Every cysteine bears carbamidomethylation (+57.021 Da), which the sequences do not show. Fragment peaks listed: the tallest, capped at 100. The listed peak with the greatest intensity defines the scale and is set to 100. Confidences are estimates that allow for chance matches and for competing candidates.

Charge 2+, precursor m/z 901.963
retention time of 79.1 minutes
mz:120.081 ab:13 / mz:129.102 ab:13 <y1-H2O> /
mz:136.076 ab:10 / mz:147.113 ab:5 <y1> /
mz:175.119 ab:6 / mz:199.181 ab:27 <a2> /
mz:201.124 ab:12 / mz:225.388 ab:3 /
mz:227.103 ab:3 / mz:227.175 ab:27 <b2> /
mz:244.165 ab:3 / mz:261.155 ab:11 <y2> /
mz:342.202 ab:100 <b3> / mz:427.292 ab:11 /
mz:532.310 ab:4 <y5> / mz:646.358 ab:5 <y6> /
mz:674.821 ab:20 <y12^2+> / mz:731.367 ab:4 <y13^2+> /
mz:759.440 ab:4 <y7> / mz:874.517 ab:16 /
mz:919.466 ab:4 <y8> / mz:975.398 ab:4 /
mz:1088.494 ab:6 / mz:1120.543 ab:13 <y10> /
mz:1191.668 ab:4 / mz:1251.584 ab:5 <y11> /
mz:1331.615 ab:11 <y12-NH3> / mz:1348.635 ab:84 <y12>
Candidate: LIDIPMSNCINSAINK
Confidence: very strong
Other candidates: none
Formula: C76H131N21O25S2
Theoretical neutral mass: 1801.9066 Da
Share of listed intensity explained: 79%
Neutral mass: 1801.911 Da

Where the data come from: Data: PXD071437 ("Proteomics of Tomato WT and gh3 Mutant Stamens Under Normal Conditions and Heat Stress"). Organism(s): Solanum lycopersicum. Proteolytic enzyme: trypsin. Instrument: Q Exactive.